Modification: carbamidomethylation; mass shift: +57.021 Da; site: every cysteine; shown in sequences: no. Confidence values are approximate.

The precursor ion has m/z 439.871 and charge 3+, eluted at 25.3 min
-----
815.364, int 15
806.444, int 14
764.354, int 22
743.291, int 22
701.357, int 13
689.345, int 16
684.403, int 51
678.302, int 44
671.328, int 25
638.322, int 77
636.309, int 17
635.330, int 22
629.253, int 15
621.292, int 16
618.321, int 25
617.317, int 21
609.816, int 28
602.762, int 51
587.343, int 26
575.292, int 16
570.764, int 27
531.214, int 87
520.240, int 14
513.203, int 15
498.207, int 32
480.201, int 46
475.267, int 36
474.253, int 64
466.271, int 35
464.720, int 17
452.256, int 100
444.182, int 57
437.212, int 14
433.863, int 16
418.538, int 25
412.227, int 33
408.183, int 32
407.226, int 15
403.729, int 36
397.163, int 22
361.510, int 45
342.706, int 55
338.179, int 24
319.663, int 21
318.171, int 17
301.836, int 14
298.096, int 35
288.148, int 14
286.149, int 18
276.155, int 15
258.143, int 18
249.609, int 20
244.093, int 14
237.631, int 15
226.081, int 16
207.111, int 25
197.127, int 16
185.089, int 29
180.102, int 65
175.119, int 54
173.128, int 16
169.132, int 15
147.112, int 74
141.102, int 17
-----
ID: HCVTMNTPTEK
Certainty: 90%
Modifications: only the fixed ones
Elemental formula: C53H88N16O19S2
Cleavages seen: 8 of 10
Observed mass: 1316.591 Da
Residues the ladder does not order: H1-C2, P8-T9
Annotated peaks:
-----
815.364, int 15 (unassigned)
806.444, int 14 (unassigned)
764.354, int 22 (unassigned)
743.291, int 22 (b(6))
701.357, int 13 (unassigned)
689.345, int 16 (y(6))
684.403, int 51 (unassigned)
678.302, int 44 (unassigned)
671.328, int 25 (y(6)-18)
638.322, int 77 (unassigned)
636.309, int 17 (unassigned)
635.330, int 22 (unassigned)
629.253, int 15 (b(5))
621.292, int 16 (unassigned)
618.321, int 25 (unassigned)
617.317, int 21 (unassigned)
609.816, int 28 (unassigned)
602.762, int 51 (unassigned)
587.343, int 26 (unassigned)
575.292, int 16 (unassigned)
570.764, int 27 (unassigned)
531.214, int 87 (unassigned)
520.240, int 14 (unassigned)
513.203, int 15 (b(9)-17(2+))
498.207, int 32 (b(4))
480.201, int 46 (b(4)-18)
475.267, int 36 (unassigned)
474.253, int 64 (y(4))
466.271, int 35 (unassigned)
464.720, int 17 (unassigned)
452.256, int 100 (unassigned)
444.182, int 57 (unassigned)
437.212, int 14 (unassigned)
433.863, int 16 (prec-18(3+))
418.538, int 25 (unassigned)
412.227, int 33 (unassigned)
408.183, int 32 (unassigned)
407.226, int 15 (unassigned)
403.729, int 36 (unassigned)
397.163, int 22 (b(3))
361.510, int 45 (unassigned)
342.706, int 55 (unassigned)
338.179, int 24 (unassigned)
319.663, int 21 (unassigned)
318.171, int 17 (unassigned)
301.836, int 14 (unassigned)
298.096, int 35 (b(2))
288.148, int 14 (unassigned)
286.149, int 18 (unassigned)
276.155, int 15 (y(2))
258.143, int 18 (y(2)-18)
249.609, int 20 (b(4)(2+))
244.093, int 14 (unassigned)
237.631, int 15 (y(4)(2+))
226.081, int 16 (unassigned)
207.111, int 25 (unassigned)
197.127, int 16 (unassigned)
185.089, int 29 (unassigned)
180.102, int 65 (y(3)-18(2+))
175.119, int 54 (unassigned)
173.128, int 16 (unassigned)
169.132, int 15 (unassigned)
147.112, int 74 (y(1))
141.102, int 17 (unassigned)
-----

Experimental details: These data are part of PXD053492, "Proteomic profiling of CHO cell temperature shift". Biological source: Cricetulus griseus. Conditions of this sample: strain: CHO-K1 (monoclonal antibody producing); material: cells; medium: SFM-II; treatment: temperature shift to 31 °C. Enzymatic digestion was performed using trypsin. The fragmentation method was HCD, and the measurements were made on Orbitrap Eclipse.